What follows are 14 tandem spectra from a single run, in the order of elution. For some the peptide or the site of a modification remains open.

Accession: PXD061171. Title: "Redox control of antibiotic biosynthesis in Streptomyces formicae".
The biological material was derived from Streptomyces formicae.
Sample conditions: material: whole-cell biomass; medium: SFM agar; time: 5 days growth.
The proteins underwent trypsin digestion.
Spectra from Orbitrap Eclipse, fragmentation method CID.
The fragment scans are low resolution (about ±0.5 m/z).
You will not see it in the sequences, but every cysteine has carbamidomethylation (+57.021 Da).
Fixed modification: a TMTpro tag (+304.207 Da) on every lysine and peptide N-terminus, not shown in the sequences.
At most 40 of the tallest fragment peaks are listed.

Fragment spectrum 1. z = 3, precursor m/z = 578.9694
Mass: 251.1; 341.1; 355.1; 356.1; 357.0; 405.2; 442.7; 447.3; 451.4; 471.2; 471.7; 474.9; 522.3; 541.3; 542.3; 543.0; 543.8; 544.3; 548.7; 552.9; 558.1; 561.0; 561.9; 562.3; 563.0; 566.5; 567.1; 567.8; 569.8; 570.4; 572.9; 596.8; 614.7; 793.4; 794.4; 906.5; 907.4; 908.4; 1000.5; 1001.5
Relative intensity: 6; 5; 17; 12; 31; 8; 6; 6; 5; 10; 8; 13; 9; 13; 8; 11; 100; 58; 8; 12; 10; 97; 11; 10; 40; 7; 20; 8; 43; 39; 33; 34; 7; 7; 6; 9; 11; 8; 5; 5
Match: VHGTQGGPGEAYTR picked at isotope +1 [0.25] / another sequence or form [0.75]
Measured neutral mass: 1733.886 Da (M+1 peak)
What each peak is: y7 at 793.4, y9 at 907.4, b2 at 541.3, b6 2+ at 442.7, b7 2+ at 471.2, b9 2+ at 548.7, a3 at 570.4, parent-H2O 3+ at 572.9, y9 13C at 908.4

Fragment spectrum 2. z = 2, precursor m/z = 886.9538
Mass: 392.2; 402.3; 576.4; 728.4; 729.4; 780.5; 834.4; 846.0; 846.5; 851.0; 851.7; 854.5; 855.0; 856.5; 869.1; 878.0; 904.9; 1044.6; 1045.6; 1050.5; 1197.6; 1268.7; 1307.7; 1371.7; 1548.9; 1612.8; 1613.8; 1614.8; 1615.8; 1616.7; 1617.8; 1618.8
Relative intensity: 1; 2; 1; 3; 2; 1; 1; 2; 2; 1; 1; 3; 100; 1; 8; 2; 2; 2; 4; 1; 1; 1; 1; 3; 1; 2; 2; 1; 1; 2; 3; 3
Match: SLAM(+15.99)SAYPNDVQR picked at isotope +1 [0.35] / SLAM(+15.99)SAYPN(+0.98)DVQR [0.20] / another sequence or form [0.45]
Either deamidation, or the instrument picked a heavier isotope.
Measured neutral mass: 1771.893 Da (M+1 peak)
What each peak is (best match): y3 at 402.3, y6 at 728.4, b7 at 1044.6

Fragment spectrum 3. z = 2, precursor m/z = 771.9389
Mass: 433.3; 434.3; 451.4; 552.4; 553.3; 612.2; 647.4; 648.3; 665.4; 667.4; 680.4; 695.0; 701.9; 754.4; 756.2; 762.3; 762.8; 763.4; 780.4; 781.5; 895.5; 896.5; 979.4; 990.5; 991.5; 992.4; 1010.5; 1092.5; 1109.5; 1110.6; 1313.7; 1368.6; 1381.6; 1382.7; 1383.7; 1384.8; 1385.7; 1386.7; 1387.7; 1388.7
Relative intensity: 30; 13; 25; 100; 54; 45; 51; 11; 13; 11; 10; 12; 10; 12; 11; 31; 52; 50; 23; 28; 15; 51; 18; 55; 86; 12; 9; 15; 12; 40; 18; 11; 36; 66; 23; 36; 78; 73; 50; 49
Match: QVDDLDTK picked at isotope +1 [0.99]
Elemental formula: C54[13C]14H114N12[15N]4O23; Calculated monoisotopic mass: 1540.8594 Da; Explained intensity: 29%; Measured neutral mass: 1541.863 Da (M+1 peak)
What each peak is: y1 at 451.4, y2 at 552.4, y3 at 667.4, y4 at 780.4, y5 at 895.5, y6 at 1010.5, y7 at 1109.5, b1 at 433.3, b3 at 647.4, b6 at 990.5, y7-NH3 at 1092.5, parent-H2O 2+ at 762.3, b3 13C at 648.3

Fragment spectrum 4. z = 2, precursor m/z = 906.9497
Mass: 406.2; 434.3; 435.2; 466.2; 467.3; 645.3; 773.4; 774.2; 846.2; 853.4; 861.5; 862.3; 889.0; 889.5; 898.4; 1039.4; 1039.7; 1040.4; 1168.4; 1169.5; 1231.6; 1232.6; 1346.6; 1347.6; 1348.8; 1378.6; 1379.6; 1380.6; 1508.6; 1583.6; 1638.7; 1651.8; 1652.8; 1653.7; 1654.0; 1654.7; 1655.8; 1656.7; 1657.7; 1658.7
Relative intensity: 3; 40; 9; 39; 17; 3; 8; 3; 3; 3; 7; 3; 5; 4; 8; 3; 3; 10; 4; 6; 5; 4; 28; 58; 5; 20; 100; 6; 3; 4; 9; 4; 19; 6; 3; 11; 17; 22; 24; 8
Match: EPLENCLADGYAR picked at isotope +1 [0.65] / another sequence or form [0.35]
Measured neutral mass: 1811.885 Da (M+1 peak)
What each peak is: y4 at 466.2, y9 at 1039.4, y10 at 1168.4, y12 at 1378.6, b1 at 434.3, b4 at 773.4, b8 at 1231.6, b9 at 1346.6, a1 at 406.2, b1 13C at 435.2, y4 13C at 467.3, b4 13C at 774.2, b8 13C at 1232.6

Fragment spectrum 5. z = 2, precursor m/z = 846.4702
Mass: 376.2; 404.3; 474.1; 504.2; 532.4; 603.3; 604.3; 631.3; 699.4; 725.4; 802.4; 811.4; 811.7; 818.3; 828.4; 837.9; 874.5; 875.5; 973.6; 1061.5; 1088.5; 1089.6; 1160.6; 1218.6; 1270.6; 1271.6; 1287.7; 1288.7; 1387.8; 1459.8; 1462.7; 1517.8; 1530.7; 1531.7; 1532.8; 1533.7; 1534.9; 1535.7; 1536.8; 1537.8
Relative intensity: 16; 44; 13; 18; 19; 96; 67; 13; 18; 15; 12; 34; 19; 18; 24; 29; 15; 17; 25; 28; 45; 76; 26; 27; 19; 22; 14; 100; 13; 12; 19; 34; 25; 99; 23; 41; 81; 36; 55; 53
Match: VQVN(+0.98)EVDESLVR [0.55] / VQVNEVDESLVR picked at isotope +1 [0.30]
Either deamidation, or the instrument picked a heavier isotope.
Measured neutral mass: 1690.926 Da
What each peak is (best match): y5 at 603.3, y9 at 1061.5, y10 at 1160.6, y11 at 1288.7, b1 at 404.3, b2 at 532.4, b3 at 631.3, b5 at 875.5, b7 at 1089.6, b8 at 1218.6, b11 at 1517.8, y11-H2O at 1270.6, y11-NH3 at 1271.6, b9-H2O at 1287.7, a1 at 376.2, a2 at 504.2

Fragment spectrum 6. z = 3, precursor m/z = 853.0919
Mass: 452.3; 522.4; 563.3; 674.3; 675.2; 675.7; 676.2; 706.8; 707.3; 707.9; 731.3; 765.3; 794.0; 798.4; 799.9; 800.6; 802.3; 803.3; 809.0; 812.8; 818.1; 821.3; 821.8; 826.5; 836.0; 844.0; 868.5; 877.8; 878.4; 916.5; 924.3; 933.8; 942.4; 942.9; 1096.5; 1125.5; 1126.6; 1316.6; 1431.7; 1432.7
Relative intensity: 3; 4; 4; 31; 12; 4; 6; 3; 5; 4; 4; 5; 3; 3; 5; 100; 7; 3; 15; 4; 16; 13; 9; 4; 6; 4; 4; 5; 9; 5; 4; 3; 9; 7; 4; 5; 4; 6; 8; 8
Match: TSPSGTGGFGYDPILQPEGDTR picked at isotope +1 [0.60] / another sequence or form [0.40]
Measured neutral mass: 2556.254 Da (M+1 peak)
What each peak is: y6 at 674.3, y7 at 802.3, y10 at 1125.5, y10 2+ at 563.3, y13 2+ at 731.3, b9 at 1096.5, b11 at 1316.6, b12 at 1431.7, b14 2+ at 821.3, b15 2+ at 878.4, b16 2+ at 942.4, b12-H2O 2+ at 707.3, y6 13C at 675.2, y7 13C at 803.3, y10 13C at 1126.6, b12 13C at 1432.7

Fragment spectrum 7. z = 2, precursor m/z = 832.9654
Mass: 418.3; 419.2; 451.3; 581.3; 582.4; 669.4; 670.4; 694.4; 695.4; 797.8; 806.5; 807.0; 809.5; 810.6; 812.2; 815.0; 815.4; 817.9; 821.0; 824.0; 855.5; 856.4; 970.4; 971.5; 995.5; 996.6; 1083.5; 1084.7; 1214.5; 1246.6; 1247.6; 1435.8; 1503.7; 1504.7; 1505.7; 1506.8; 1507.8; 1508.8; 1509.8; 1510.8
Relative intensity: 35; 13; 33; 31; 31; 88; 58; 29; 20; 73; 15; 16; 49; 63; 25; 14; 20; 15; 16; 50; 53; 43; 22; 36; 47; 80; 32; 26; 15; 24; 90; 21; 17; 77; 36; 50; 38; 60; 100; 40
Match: LYIDADSMK picked at isotope +1 [0.99]
Elemental formula: C62[13C]14H124N12[15N]4O22S; Calculated monoisotopic mass: 1662.9148 Da; Explained intensity: 30%; Measured neutral mass: 1663.916 Da (M+1 peak)
What each peak is: y1 at 451.3, y3 at 669.4, y5 at 855.5, y6 at 970.4, y7 at 1083.5, y8 at 1246.6, b1 at 418.3, b2 at 581.3, b3 at 694.4, b4 at 809.5, b6 at 995.5, b1 13C at 419.2, y7 13C at 1084.7

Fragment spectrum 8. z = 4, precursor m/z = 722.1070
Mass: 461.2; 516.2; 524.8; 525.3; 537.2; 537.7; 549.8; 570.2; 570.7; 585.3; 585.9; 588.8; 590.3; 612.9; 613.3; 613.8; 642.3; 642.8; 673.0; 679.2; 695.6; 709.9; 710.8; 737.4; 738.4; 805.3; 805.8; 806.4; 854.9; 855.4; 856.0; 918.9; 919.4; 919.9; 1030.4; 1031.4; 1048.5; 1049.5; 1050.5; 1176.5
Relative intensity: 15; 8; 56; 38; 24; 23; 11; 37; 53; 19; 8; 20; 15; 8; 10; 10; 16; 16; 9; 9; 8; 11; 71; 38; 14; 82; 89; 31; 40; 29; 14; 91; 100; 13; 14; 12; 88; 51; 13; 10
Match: IEHDGELAGGYYVQPTIFEGDNR picked at isotope +1 [0.99]
Elemental formula: C122[13C]7H191N31[15N]2O42; Calculated monoisotopic mass: 2883.4000 Da; Explained intensity: 49%; Measured neutral mass: 2884.399 Da (M+1 peak)
What each peak is: y4 at 461.2, y5 at 590.3, y6 at 737.4, y9 at 1048.5, y9 2+ at 524.8, y10 at 1176.5, y10 2+ at 588.8, b7 2+ at 549.8, b8 2+ at 585.3, b9 2+ at 613.8, b10 2+ at 642.3, b12 2+ at 805.8, b13 2+ at 854.9, b14 2+ at 919.4, y9-H2O at 1030.4, y6 13C at 738.4, y9 13C at 1049.5

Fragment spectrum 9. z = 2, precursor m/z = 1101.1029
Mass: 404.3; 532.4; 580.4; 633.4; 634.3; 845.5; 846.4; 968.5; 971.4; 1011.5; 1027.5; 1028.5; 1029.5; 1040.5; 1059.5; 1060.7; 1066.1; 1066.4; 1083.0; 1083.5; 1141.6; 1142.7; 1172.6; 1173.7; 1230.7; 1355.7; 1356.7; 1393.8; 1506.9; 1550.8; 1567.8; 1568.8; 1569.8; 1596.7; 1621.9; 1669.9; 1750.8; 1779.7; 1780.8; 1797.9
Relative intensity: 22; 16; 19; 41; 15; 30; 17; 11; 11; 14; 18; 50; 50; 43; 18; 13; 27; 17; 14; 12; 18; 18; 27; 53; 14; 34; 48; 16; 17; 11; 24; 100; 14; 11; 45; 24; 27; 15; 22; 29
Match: VQ(+0.98)TPDTLIGFEDEK [0.75] / VQTPDTLIGFEDEK picked at isotope +1 [0.15]
Either deamidation, or the instrument picked a heavier isotope.
Measured neutral mass: 2200.191 Da
What each peak is (best match): y2 at 580.4, y5 at 971.4, y6 at 1028.5, y7 at 1141.6, y9 at 1355.7, y11 at 1567.8, y13 at 1797.9, b1 at 404.3, b5 at 846.4, b8 at 1173.7, b9 at 1230.7, b11 at 1506.9, b12 at 1621.9, b13 at 1750.8, y6-NH3 at 1011.5, y11-NH3 at 1550.8, y13-NH3 at 1780.8

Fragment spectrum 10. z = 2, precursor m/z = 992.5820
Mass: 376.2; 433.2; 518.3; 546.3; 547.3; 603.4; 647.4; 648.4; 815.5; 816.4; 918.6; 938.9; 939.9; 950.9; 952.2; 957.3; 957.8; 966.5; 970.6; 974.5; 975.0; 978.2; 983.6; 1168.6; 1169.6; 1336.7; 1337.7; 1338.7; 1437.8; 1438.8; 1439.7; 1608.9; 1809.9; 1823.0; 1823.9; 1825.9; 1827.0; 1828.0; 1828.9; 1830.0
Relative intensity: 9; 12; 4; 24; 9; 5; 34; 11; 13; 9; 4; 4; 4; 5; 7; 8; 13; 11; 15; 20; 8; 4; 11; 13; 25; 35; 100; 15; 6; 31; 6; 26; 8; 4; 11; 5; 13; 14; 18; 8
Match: AGLTPAPATQAVIEAIR picked at isotope +1 [0.90]
Elemental formula: C82[13C]7H152N22[15N]2O26; Calculated monoisotopic mass: 1982.1485 Da; Explained intensity: 31%; Measured neutral mass: 1983.149 Da (M+1 peak)
What each peak is: y11 at 1168.6, y13 at 1336.7, y14 at 1437.8, b1 at 376.2, b2 at 433.2, b3 at 546.3, b4 at 647.4, b6 at 815.5, b8-NH3 at 966.5, a3 at 518.3, b3 13C at 547.3, b4 13C at 648.4

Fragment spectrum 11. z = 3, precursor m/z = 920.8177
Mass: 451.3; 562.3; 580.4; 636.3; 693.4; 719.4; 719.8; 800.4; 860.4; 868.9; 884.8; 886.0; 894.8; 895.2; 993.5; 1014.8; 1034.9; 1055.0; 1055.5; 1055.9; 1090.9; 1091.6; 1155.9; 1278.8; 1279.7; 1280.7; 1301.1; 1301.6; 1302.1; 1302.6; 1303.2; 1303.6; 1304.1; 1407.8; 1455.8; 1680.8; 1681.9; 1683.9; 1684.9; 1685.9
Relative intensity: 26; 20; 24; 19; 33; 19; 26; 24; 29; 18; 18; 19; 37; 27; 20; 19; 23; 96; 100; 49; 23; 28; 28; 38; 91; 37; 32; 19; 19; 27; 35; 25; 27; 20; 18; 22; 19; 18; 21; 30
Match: AMEGTGFLGQAADNVYHLEK picked at isotope +1 [0.65] / another sequence or form [0.35]
Measured neutral mass: 2759.431 Da (M+1 peak)
What each peak is: y1 at 451.3, y2 at 580.4, y5 at 993.5, b3 at 636.3, b12 2+ at 719.8, b18 2+ at 1090.9, y2-H2O at 562.3, y3 or b4 at 693.4

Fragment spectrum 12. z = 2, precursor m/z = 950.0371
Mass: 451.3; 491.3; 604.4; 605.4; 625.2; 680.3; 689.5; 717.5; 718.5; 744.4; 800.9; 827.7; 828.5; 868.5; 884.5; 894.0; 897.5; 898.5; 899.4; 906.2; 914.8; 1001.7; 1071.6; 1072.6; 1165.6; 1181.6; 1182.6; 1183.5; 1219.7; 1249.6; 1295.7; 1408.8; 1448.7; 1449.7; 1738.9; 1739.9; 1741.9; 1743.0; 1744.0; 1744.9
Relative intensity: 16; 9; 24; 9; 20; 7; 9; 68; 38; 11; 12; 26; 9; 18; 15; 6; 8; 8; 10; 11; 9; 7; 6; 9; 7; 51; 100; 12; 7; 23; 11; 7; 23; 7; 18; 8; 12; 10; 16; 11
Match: GELLPWAFNDK picked at isotope +1 [0.75] / GELLPWAFN(+0.98)DK [0.25]
Either deamidation, or the instrument picked a heavier isotope.
Measured neutral mass: 1898.060 Da (M+1 peak)
What each peak is (best match): y1 at 451.3, y3 at 680.3, y5 at 898.5, y7 at 1181.6, b2 at 491.3, b3 at 604.4, b4 at 717.5, b7 at 1071.6, a4 at 689.5, b3 13C at 605.4, b4 13C at 718.5

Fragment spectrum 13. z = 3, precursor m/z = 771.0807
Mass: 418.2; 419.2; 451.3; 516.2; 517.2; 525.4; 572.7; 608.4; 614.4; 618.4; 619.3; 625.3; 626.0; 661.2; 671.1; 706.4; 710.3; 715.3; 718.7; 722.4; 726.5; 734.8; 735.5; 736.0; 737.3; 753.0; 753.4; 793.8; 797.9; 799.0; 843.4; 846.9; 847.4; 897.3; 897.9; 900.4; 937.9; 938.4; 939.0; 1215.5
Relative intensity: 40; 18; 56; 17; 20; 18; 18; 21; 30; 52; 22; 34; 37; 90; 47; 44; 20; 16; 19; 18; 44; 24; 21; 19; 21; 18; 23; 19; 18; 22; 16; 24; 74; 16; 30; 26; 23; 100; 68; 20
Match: GGITAFVVEAASEGVTVENR picked at isotope +1 [0.60] / another sequence or form [0.40]
Measured neutral mass: 2310.220 Da (M+1 peak)
What each peak is: y3 at 418.2, y4 at 517.2, y5 at 618.4, b10 2+ at 625.3, b11 2+ at 661.2, b14 2+ at 797.9, b15 2+ at 847.4, b16 2+ at 897.9, y5 13C at 619.3

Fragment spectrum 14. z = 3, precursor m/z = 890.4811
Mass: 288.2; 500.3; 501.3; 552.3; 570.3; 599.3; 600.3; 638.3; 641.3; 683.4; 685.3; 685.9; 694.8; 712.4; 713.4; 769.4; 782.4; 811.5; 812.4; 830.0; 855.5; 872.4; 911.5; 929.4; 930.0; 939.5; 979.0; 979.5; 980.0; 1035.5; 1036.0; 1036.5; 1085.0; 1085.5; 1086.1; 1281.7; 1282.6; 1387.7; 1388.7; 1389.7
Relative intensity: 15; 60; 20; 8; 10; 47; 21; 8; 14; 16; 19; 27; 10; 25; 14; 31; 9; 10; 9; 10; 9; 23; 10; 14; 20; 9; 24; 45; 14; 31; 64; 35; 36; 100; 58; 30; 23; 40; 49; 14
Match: YWASVFDTLPASSGAVIVPDLR picked at isotope +1 [0.90]
Elemental formula: C118[13C]7H191N27[15N]2O35; Calculated monoisotopic mass: 2667.4233 Da; Explained intensity: 58%; Measured neutral mass: 2668.421 Da (M+1 peak)
What each peak is: y2 at 288.2, y4 at 500.3, y5 at 599.3, y6 at 712.4, y7 at 811.5, y9 at 939.5, y13 at 1281.7, y13 2+ at 641.3, b5 at 911.5, b9 at 1387.7, b15 2+ at 930.0, b16 2+ at 979.5, b17 2+ at 1036.0, b18 2+ at 1085.5, b11-H2O 2+ at 769.4, y4 13C at 501.3, y5 13C at 600.3, y6 13C at 713.4, y13 13C at 1282.6